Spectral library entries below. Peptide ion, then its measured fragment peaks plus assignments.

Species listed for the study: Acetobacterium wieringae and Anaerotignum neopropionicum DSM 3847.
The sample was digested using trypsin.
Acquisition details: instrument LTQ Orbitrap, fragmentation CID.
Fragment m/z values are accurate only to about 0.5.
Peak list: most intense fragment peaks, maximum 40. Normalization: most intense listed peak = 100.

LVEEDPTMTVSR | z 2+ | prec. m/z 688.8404
213.0; 6 = b2,
262.1; 10 = y2,
342.4; 5 = b3,
356.1; 5,
361.3; 10 = y3,
374.0; 6,
396.4; 6 = y7²⁺,
462.4; 34 = y4,
471.2; 5 = b4,
519.3; 9,
554.2; 4,
564.7; 6,
568.2; 5 = b5-H2O,
573.8; 6,
582.8; 16 = y10²⁺,
586.2; 27 = b5,
593.4; 5 = y5,
632.4; 5 = y11²⁺,
634.4; 4,
637.2; 4,
667.1; 13,
670.8; 6,
676.7; 6,
679.1; 4,
679.8; 9 = prec-H2O²⁺,
773.5; 4 = y7-H2O,
786.2; 4,
791.5; 100 = y7,
867.2; 4,
894.9; 5,
905.9; 5,
906.5; 47 = y8,
915.4; 11 = b8,
1016.3; 6 = b9,
1035.0; 5,
1035.6; 34 = y9,
1115.5; 8 = b10,
1146.4; 4 = y10-H2O,
1163.8; 5,
1164.4; 67 = y10
Certainty: 0.99

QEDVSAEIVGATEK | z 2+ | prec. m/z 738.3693
350.3; 3,
377.3; 4 = y3,
399.1; 4,
427.3; 2,
454.6; 11,
505.4; 19 = y5,
506.5; 8 = y5 isotope,
542.6; 2,
604.4; 3 = y6,
613.6; 3,
623.8; 3,
663.2; 2,
701.9; 3,
713.1; 2,
714.4; 6,
717.9; 4,
720.9; 16,
724.7; 4,
729.4; 100 = prec-H2O²⁺,
730.5; 3,
816.5; 2,
846.6; 5 = y8,
854.9; 6,
874.4; 3,
917.6; 2 = y9,
926.5; 4,
954.4; 4 = b9-NH3,
971.7; 8 = b9,
986.5; 2 = y10-H2O,
990.3; 6,
1004.4; 11 = y10,
1005.7; 6,
1010.3; 5,
1027.8; 3,
1081.8; 3,
1082.5; 3 = b11-NH3,
1088.9; 4,
1199.6; 2,
1218.4; 3,
1347.6; 4
Certainty: 0.99